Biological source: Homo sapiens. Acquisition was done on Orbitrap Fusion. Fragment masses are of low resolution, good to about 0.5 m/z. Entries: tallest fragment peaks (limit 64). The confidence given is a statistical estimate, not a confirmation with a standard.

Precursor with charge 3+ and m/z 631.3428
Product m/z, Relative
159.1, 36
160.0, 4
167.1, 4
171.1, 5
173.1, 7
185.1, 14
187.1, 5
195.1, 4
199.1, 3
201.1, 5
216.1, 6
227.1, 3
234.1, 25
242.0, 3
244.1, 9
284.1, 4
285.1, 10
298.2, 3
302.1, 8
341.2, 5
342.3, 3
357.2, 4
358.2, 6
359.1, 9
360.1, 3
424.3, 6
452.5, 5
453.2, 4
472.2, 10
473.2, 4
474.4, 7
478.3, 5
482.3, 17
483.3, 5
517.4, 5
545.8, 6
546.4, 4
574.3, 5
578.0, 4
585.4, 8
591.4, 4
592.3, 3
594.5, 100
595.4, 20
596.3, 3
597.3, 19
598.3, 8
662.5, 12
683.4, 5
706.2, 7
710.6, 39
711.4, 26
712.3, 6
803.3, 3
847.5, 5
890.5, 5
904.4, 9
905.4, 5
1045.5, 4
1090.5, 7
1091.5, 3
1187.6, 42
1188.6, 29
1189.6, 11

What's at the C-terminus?
Arginine, R.

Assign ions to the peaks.
159.1,Imm-W
167.1,y1-H2O
171.1,b2
185.1,y1
285.1,b5++
298.2,y2
357.2,b3
424.3,y7++
472.2,b4
473.2,b4 iso1
482.3,y4
483.3,y4 iso1
517.4,y9++
545.8,y10++
585.4,y11-H2O++
594.5,y11++
597.3,y5
598.3,y5 iso1
662.5,y12++
710.6,y6 or y13++
847.5,y7
904.4,y8
905.4,y8 iso1
1045.5,b10
1090.5,y10
1091.5,y10 iso1
1187.6,y11
1188.6,y11 iso1

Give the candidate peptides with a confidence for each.
1) LGWDPK(+8.01)PGEGHLDALLR(+10.01) (prob. 99%)

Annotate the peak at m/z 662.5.
The m/z 662.5 peak is y12++, meaning the last 12 residues (KPGEGHLDALLR), charge 2+.

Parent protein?
Puromycin-sensitive aminopeptidase (NPEPPS, P55786), residues 690 to 706.

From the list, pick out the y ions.
y1, y2, y4, y5, y7, y8, y9, y10, y11 and y12.